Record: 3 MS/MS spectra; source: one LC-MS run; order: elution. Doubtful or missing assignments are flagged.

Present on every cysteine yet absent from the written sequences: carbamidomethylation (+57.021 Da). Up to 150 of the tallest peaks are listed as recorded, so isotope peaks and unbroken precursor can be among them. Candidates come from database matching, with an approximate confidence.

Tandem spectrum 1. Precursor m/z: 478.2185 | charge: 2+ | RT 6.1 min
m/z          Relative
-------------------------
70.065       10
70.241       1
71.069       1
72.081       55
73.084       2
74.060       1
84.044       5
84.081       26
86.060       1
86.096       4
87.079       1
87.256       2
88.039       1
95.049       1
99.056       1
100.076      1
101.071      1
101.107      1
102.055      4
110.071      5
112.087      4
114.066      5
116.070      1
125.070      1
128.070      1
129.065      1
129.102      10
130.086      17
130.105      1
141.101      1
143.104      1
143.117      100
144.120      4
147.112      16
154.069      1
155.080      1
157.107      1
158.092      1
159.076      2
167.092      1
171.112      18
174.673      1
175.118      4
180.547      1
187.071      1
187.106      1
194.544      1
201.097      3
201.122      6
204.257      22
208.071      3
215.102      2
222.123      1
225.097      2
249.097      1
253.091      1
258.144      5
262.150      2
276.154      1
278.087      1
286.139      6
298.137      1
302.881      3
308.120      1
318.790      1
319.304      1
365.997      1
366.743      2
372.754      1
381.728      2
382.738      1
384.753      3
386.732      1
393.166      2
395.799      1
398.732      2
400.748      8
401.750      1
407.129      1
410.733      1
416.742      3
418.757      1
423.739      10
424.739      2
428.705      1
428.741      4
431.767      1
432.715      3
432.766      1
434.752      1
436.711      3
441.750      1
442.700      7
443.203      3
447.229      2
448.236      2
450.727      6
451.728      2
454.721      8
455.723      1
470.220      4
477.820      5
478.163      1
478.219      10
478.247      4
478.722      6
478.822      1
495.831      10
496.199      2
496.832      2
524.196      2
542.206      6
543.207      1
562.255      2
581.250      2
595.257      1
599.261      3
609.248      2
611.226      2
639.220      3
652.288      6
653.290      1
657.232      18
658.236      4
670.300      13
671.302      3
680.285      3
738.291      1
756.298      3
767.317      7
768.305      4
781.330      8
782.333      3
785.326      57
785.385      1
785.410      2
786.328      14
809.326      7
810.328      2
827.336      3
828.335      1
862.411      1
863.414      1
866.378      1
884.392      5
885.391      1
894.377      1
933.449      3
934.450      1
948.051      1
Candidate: AVDAETAEK, carrying a sodium ion in place of a proton (+21.982 Da) at an undetermined site
Certainty: 0.90
Also possible: nothing close
Interpreted peaks: 72.081 = immonium V | 73.084 = immonium V isotope | 74.060 = immonium T | 84.044 = immonium E-H2O | 84.081 = immonium K-NH3 | 88.039 = immonium D | 101.107 = immonium K | 102.055 = immonium E | 129.102 = y1-H2O | 130.086 = y1-NH3 | 130.105 = y1-H2O isotope | 143.117 = a2 | 144.120 = a2 isotope | 147.112 = y1 | 159.076 = DA-CO internal | 171.112 = b2 | 187.071 = DA internal | 187.106 = VD-CO internal | 215.102 = VD internal | 258.144 = a3 | 276.154 = y2 | 286.139 = b3 | 393.166 = y7++ | 442.700 = y8++ | 443.203 = y8++ isotope | 478.219 = prec++ | 478.722 = prec++ isotope | 581.250 = y5-H2O | 599.261 = y5 | 609.248 = b6 | 652.288 = y6-H2O | 653.290 = y6-H2O isotope | 670.300 = y6 | 671.302 = y6 isotope | 680.285 = b7 | 767.317 = y7-H2O | 768.305 = y7-NH3 | 781.330 = a8 | 782.333 = a8 isotope | 785.326 = y7 | 786.328 = y7 isotope | 809.326 = b8 | 810.328 = b8 isotope | 866.378 = y8-H2O | 884.392 = y8 | 885.391 = y8 isotope

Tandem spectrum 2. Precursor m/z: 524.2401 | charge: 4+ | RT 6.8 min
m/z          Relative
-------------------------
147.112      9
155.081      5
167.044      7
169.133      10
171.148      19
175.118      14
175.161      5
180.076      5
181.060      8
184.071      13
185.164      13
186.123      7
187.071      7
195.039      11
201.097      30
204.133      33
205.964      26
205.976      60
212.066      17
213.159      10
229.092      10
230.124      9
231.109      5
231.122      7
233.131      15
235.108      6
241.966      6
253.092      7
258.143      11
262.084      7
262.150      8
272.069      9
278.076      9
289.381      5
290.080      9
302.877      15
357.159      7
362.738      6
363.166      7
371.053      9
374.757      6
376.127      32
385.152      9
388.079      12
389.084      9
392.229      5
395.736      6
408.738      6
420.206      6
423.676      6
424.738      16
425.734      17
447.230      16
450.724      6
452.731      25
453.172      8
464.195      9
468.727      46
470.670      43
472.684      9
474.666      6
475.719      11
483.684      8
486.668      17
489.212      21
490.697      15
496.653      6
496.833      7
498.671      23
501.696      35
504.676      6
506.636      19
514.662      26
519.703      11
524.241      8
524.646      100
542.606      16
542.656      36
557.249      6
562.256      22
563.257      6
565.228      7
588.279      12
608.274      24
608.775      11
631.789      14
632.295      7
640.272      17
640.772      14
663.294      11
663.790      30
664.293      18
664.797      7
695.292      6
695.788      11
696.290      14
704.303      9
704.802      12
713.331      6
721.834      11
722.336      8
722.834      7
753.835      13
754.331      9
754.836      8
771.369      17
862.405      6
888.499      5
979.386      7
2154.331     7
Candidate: NNM[Oxidation]IVVQGDKHQMM[Dioxidation]SEGK
Certainty: 0.80
Also possible: NNM[Oxidation]IVVQGDKHQM[Dioxidation]MSEGK, 0.10
The fragments leave the site open.
Interpreted peaks under the best match: 147.112 = y1 | 186.123 = y2-H2O | 201.097 = a2 | 204.133 = y2 | 212.066 = b2-NH3 | 229.092 = b2 | 376.127 = b3 | 420.206 = y4 | 489.212 = b4 | 524.241 = prec++++ | 565.228 = y5-H2O | 588.279 = b5 | 640.272 = y11++ | 640.772 = y11++ isotope | 695.292 = y12-H2O++ | 695.788 = y12-NH3++ | 696.290 = y12-NH3++ isotope | 704.303 = y12++ | 704.802 = y12++ isotope | 753.835 = y13++ | 754.331 = y13++ isotope | 754.836 = y13++ 2nd isotope | 979.386 = y8

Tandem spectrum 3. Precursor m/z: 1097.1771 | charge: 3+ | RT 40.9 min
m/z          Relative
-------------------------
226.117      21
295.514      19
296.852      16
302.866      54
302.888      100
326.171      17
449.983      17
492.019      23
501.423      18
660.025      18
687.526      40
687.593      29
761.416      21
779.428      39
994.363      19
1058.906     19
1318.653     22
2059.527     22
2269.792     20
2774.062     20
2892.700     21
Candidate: VYTSVTHCDM[Oxidation]KLGYSQEIEN[Deamidated]HYIEGLGK selected as M+1
Certainty: 0.30
Also possible: VYTSVTHCDM[Oxidation]KLGYSQEIENHYIEGLGK selected as M+2, 0.15; VYTSVTHCDM[Oxidation]KLGYSQ[Deamidated]EIENHYIEGLGK selected as M+1, 0.10
A deamidated peptide is hard to tell from a heavier isotope of the unmodified one.
Interpreted peaks under the best match: 761.416 = y7-H2O | 779.428 = y7

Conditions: The sample analysed here came from Mus musculus. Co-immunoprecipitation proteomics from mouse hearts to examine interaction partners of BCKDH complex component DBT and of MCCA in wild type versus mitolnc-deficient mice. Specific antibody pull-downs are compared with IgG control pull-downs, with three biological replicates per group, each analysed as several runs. Recorded for this sample: genotype: wild type; treatment: anti-DBT antibody pull-down. The peptides come from proteins digested with trypsin. Setup: Q Exactive, HCD.